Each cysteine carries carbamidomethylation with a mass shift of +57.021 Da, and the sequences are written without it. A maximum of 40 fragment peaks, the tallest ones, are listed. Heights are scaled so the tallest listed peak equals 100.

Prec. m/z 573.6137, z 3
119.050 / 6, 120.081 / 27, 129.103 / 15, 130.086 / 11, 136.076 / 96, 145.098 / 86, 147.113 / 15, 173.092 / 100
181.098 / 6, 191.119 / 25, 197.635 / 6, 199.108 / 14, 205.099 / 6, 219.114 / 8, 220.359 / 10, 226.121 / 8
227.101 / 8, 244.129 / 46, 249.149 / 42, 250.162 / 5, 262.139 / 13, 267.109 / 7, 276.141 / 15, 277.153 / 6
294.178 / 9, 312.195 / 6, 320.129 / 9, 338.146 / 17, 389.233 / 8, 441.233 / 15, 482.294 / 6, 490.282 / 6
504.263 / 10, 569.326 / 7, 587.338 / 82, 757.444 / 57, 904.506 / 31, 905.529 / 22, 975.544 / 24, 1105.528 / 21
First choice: YLAEHPEIFDEIDK
Match confidence: 0.90
Monoisotopic mass: 1717.8199 Da; Mass error: -0.4 ppm; Backbone bonds with an ion: 5 of 13; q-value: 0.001; Organism: Streptococcus pneumoniae; Measured neutral mass: 1717.819 Da
Marked peaks: y1+ +K 147.113 | y2+ +D 262.139 | y4+ +EI 504.263 | y9+ 1105.528 | b2+ +YL 277.153 | y1-H2O+ 129.103 | y1-NH3+ 130.086 | y2-H2O+ 244.129 | internal AEH 338.146 | imm(F) 120.081 | imm(Y) 136.076
Likely co-fragmented peptide: TAAFGLPTLEK, charge 2, m/z 574.32; its peaks: b2+ 173.092 | y4+ 490.282 | y5+ 587.338 | y7+ 757.444 | y8+ 904.506 | y9+ 975.544

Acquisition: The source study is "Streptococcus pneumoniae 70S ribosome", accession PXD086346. Origin (species): Streptococcus pneumoniae TIGR4. Recorded for this sample: strain: TIGR4; material: purified 70S ribosome; genotype: wild type; extract: in-gel trypsin digest, three gel slices. The protease here was trypsin. The data come from Q Exactive HF.